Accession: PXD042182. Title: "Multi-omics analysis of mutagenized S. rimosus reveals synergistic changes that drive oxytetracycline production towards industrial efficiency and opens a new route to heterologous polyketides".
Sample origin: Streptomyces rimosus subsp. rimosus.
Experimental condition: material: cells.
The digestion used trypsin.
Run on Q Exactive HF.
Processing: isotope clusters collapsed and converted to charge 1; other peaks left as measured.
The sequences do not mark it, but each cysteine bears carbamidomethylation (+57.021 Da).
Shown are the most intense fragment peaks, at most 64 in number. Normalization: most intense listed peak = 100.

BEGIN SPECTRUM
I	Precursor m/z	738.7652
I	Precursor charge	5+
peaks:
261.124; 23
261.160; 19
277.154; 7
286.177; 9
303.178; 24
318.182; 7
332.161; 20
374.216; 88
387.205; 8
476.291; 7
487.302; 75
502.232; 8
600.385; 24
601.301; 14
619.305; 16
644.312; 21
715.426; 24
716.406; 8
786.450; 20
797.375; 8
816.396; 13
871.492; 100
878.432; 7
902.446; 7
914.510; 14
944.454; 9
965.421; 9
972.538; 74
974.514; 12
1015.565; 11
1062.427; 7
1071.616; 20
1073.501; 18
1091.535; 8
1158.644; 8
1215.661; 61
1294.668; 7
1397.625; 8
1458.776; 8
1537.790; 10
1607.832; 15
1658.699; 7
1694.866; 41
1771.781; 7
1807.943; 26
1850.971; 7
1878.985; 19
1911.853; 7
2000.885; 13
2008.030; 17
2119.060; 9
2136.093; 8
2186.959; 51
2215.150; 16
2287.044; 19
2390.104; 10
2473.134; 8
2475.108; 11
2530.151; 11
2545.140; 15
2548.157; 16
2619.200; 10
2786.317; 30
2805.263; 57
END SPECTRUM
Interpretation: TALPYASTVPGVMHACGHDVHVTCLTGAADLLAAGR [90%]
PTMs: only the fixed ones | Formula: C158H253N47O49S3 | Theoretical neutral mass: 3688.7912 Da | Precursor mass error: -0.4 ppm | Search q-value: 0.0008 | Species: Streptomyces rimosus
Ion assignments: 303.178 (y3), 374.216 (y4), 487.302 (y5), 600.385 (y6), 786.450 (y8), 914.510 (y10), 1015.565 (y11), 2786.317 (y27), 286.177 (b3), 1607.832 (y16-18), 332.161 (int(PYA))